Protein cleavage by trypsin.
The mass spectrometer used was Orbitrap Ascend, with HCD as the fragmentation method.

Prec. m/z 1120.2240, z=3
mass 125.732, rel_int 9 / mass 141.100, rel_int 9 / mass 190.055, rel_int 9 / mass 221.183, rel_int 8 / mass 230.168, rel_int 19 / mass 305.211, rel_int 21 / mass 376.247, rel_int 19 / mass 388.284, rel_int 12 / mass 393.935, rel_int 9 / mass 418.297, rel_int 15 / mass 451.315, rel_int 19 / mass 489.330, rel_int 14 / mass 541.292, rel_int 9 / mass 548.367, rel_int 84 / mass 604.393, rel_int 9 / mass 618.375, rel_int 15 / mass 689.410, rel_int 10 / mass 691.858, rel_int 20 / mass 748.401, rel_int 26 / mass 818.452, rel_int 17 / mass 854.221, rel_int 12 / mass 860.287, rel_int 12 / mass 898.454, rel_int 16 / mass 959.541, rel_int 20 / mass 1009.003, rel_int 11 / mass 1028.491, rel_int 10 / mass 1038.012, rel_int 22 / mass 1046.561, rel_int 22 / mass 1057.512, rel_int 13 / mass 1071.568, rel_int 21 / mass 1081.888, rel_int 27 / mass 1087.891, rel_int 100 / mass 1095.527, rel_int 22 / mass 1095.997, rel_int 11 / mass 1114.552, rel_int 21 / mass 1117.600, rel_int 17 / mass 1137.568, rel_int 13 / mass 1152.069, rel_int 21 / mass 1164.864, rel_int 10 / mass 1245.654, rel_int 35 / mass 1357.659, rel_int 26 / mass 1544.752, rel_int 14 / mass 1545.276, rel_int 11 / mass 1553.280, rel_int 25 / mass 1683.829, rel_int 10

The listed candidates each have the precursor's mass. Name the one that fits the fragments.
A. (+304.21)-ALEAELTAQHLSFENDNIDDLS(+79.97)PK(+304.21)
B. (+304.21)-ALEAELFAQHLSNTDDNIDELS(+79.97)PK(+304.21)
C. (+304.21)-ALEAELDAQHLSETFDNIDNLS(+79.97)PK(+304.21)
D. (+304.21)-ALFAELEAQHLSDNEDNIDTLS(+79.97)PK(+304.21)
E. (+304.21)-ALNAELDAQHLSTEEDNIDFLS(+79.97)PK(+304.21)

C fits best. Ion types: b and y; matched: 7 for A, 7 for B, 14 for C, 4 for D and 4 for E.

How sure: 99%
Fragment ions:
548.367 → y2
1245.654 → b9
748.401 → b11²⁺
1038.012 → b16²⁺
1046.561 → b7
1114.552 → prec-NH3³⁺
305.211 → intact tag
959.541 → y6-H3PO4
691.858 → b10²⁺
451.315 → y1
376.247 → b1
1117.600 → b8
818.452 → b5
898.454 → b14-NH3²⁺
618.375 → b3
489.330 → b2
1057.512 → y6
689.410 → b4